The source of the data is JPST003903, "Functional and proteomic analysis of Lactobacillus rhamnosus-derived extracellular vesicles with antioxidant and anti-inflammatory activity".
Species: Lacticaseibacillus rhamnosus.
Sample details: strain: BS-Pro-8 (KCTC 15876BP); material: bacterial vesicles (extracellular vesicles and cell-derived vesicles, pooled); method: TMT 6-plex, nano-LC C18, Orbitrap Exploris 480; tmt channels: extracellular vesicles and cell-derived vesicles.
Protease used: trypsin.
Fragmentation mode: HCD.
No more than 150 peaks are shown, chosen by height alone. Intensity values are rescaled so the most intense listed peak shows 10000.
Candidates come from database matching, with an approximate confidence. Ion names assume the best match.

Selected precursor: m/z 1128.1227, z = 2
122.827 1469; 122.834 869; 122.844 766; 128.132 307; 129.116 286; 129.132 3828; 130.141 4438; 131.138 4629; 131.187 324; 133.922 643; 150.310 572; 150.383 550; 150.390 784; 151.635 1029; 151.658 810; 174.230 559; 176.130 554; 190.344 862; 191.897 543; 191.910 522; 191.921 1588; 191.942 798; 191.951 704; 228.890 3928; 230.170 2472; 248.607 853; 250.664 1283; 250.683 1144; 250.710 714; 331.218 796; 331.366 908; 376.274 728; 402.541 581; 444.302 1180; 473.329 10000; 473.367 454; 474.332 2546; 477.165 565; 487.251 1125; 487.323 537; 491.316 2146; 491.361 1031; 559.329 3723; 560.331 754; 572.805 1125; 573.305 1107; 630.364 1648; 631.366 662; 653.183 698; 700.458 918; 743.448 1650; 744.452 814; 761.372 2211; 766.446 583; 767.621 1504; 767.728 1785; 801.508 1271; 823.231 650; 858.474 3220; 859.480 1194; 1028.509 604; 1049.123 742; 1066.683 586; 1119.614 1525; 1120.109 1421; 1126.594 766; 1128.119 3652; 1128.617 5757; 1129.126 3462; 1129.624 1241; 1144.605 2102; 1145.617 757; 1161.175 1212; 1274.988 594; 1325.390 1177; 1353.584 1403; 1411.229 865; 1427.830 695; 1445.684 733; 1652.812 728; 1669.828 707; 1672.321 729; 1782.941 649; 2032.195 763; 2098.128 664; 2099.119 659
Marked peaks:
* 376.274 = y1 +K[TMT6plex]
* 473.329 = y2 +P
* 700.458 = y4 +NI
* 801.508 = y5 +T
* 331.218 = b1 +[TMT6plex]-T
* 444.302 = b2 +L
* 559.329 = b3 +D
* 630.364 = b4 +A
* 743.448 = b5 +I
* 858.474 = b6 +D
* 1144.605 = b9 +TNA
* 1669.828 = b13
* 1782.941 = b14 +I
* 1652.812 = b13-NH3
* 1119.614 = p-NH3++
* 1128.119 = p++
* 230.170 = cleaved tag
* 128.132 = tag reporter
* 129.132 = tag reporter
* 130.141 = tag reporter
* 131.138 = tag reporter
* 474.332 = y2 isotope
* 560.331 = b3 isotope
* 631.366 = b4 isotope
* 744.452 = b5 isotope
* 859.480 = b6 isotope
* 1120.109 = p-NH3++ isotope
* 1128.617 = p++ isotope
* 1129.126 = p++ 2nd isotope
* 1129.624 = p++ 3rd isotope
* 1145.617 = b9 isotope
Likeliest peptide: [TMT6plex]-TLDAIDTNAYFTNIPK[TMT6plex] (confidence 0.99)
PTMs: a TMT 6/10/11-plex tag on the N-terminus and a TMT 6/10/11-plex tag on K16 | Elemental formula: C97[13C]8H165N21[15N]2O31 | Calculated mass: 2254.2251 Da | Precursor mass error: +2.5 ppm | Matched intensity: 57% | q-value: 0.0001